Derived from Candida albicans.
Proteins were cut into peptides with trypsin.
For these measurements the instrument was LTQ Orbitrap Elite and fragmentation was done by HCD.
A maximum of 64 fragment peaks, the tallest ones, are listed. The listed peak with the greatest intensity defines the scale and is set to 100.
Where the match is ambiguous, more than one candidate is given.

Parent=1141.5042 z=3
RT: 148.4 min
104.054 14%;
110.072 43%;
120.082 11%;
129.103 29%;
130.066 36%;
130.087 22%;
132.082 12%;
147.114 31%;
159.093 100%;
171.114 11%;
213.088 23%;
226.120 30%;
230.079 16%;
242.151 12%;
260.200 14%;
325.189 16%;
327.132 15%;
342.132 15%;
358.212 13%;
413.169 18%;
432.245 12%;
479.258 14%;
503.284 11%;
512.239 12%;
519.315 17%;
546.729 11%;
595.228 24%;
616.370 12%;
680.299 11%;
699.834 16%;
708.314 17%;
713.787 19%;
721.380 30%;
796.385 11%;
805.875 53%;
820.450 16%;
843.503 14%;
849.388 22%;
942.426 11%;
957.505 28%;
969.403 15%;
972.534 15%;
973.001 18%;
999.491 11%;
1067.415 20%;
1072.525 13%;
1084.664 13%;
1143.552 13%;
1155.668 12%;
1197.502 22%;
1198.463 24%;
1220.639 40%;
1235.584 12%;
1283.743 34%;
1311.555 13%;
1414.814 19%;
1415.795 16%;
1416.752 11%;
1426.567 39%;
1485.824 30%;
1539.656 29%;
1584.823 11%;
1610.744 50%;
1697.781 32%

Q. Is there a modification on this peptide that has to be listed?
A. The answer is no.

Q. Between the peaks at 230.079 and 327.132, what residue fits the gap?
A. The distance between the peaks is 97.053, which fits the residue mass of proline (P), 97.053.

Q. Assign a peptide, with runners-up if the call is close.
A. NDPMHIDEDMLDLWSPDYYDHVSDSTALK (0.99)

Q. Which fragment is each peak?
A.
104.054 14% [imm(M)];
110.072 43% [imm(H)];
120.082 11% [?];
129.103 29% [y1-H2O];
130.066 36% [?];
130.087 22% [y1-NH3];
132.082 12% [?];
147.114 31% [y1];
159.093 100% [imm(W)];
171.114 11% [?];
213.088 23% [int. DP];
226.120 30% [?];
230.079 16% [b2];
242.151 12% [?];
260.200 14% [y2];
325.189 16% [?];
327.132 15% [b3];
342.132 15% [?];
358.212 13% [?];
413.169 18% [?];
432.245 12% [?];
479.258 14% [y9++];
503.284 11% [?];
512.239 12% [?];
519.315 17% [y5];
546.729 11% [?];
595.228 24% [b5];
616.370 12% [?];
680.299 11% [?];
699.834 16% [y12++];
708.314 17% [b6];
713.787 19% [b12++];
721.380 30% [y7];
796.385 11% [?];
805.875 53% [y14++];
820.450 16% [y8];
843.503 14% [?];
849.388 22% [y15++];
942.426 11% [y16++];
957.505 28% [y9];
969.403 15% [?];
972.534 15% [?];
973.001 18% [?];
999.491 11% [?];
1067.415 20% [b9];
1072.525 13% [y10];
1084.664 13% [?];
1143.552 13% [?];
1155.668 12% [?];
1197.502 22% [?];
1198.463 24% [b10];
1220.639 40% [?];
1235.584 12% [y11];
1283.743 34% [?];
1311.555 13% [b11];
1414.814 19% [?];
1415.795 16% [?];
1416.752 11% [?];
1426.567 39% [b12];
1485.824 30% [?];
1539.656 29% [b13];
1584.823 11% [?];
1610.744 50% [y14];
1697.781 32% [y15]

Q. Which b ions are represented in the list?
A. b2, b3, b5, b6, b9, b10, b11, b12 and b13.

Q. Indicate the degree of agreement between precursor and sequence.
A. The calculated m/z comes out at 1141.4991, for an error of +4.5 ppm.